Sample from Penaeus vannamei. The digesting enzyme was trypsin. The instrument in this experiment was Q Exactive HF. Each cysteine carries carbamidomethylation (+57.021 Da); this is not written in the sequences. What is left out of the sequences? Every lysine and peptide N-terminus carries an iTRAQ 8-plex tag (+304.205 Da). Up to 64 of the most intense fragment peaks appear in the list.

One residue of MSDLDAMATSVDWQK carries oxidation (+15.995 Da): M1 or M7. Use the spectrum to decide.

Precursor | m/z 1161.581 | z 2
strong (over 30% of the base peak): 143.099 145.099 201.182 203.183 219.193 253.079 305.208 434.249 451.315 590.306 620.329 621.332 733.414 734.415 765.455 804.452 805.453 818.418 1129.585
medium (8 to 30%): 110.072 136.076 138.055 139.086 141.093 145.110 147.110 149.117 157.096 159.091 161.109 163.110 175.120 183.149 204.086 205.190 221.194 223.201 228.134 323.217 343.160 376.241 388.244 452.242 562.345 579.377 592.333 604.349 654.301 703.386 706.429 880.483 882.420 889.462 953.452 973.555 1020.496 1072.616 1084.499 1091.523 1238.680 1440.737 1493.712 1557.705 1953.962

The observation of b1 at 452.242, b3 at 654.301 and b5 at 882.420 is consistent with M1 and inconsistent with M7. Modified at M1: M(+15.99)SDLDAMATSVDWQK.

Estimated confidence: secure, 99%
Peak labels: 451.315 = y1, 579.377 = y2, 765.455 = y3, 880.483 = y4, 1238.680 = y8, 1440.737 = y10, 452.242 = b1, 654.301 = b3, 882.420 = b5, 953.452 = b6, 1084.499 = b7, 1557.705 = b12, 562.345 = y2-NH3, 590.306 = b3-CH4SO, 818.418 = b5-CH4SO, 1020.496 = b7-CH4SO, 1493.712 = b12-CH4SO, 1129.585 = prec-CH4SO 2+, 159.091 = Imm-W